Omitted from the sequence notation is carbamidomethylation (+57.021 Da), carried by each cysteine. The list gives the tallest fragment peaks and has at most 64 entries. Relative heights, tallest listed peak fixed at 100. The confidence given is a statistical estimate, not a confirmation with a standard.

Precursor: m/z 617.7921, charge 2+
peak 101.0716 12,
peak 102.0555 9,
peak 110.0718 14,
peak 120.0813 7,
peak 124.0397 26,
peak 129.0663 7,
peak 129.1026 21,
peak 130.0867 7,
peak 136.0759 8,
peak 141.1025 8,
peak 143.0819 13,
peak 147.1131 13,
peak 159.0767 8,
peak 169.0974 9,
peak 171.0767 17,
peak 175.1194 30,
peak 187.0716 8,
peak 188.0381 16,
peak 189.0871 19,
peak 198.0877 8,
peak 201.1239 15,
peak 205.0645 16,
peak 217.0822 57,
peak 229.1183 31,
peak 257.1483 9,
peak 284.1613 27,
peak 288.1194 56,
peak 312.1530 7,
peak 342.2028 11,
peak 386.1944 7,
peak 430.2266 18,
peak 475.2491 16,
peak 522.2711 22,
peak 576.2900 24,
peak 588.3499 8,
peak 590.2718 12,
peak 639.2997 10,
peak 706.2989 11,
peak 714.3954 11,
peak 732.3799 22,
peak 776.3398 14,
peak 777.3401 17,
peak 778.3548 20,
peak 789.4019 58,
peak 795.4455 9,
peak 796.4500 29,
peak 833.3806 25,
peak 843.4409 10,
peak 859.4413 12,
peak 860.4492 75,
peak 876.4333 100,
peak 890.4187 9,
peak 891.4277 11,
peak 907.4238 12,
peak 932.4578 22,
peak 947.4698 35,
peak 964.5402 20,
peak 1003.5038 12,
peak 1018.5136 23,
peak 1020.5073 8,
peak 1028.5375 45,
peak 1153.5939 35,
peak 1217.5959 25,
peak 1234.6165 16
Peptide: TDAASGGVSQWR
P(correct): 0.99
Monoisotopic mass: 1233.5738 Da
Mass error: -3.4 ppm
Backbone bonds with an ion: 7 of 11
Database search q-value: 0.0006
Protein match: Pumillio RNA binding protein, putative (Tb10.26.0140, Q389G5)
Position in protein: 412-423
Species: Trypanosoma brucei
Measured neutral mass: 1233.570 Da
Labelled peaks: 175.1194 [y1 +R]; 576.2900 [y4 +SQW]; 732.3799 [y6 +GV]; 789.4019 [y7 +G]; 876.4333 [y8 +S]; 947.4698 [y9 +A]; 1018.5136 [y10 +A]; 217.0822 [b2 +TD]; 288.1194 [b3 +A]; 189.0871 [a2]; 101.0716 [imm(Q)]

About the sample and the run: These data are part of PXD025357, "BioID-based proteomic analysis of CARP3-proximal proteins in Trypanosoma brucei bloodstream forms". Source organism: Trypanosoma brucei. BioID streptavidin enrichment; short SDS-PAGE single band, reduction, alkylation, in-gel trypsin digest; nanoLC C18 108 min gradient on Q Exactive, positive mode, top-12 data-dependent HCD. Sample details: material: cells; time: bloodstream form. Protein digestion was performed with trypsin. MS/MS acquired on Q Exactive. Note that fragments of known charge are reported as if singly charged.